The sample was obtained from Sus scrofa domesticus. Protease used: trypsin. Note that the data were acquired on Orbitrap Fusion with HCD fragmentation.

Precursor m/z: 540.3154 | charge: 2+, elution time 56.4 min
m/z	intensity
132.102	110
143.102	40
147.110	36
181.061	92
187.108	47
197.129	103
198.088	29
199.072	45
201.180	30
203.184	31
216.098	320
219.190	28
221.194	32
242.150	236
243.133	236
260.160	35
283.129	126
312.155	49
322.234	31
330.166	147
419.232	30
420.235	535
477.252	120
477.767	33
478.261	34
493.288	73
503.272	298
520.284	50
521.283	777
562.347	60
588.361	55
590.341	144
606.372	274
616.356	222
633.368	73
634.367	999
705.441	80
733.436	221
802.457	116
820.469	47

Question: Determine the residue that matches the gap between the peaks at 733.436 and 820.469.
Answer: The spacing comes out at 87.033. That corresponds to serine (S), residue mass 87.032.

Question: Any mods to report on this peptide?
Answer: Yes, specifically an iTRAQ 8-plex tag on the N-terminus.

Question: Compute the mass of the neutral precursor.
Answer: In daltons, 1078.616, from (m/z − 1.00728) × 2.

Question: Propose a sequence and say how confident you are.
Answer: (itraq8)-DTLVSQL [very high]

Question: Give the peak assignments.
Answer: b3 634.37 | b2 521.28 | b1 420.24 | internal SQ 216.10 | b2-H2O 503.27 | a3 606.37 | y2-H2O 242.15 | y2-NH3 243.13 | b3-H2O 616.36 | b4 733.44 | y3-NH3 330.17 | b5-H2O 802.46 | y1 132.10 | a4 705.44 | a2 493.29 | internal VS 187.11 | b5 820.47 | y2 260.16 | internal SQ-H2O 198.09

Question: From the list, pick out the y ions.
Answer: y1 and y2.

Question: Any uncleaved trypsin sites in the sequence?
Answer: None were missed.

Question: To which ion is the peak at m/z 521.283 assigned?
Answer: What appears at m/z 521.283 is b2, namely the first 2 residues (DT), charge 1+.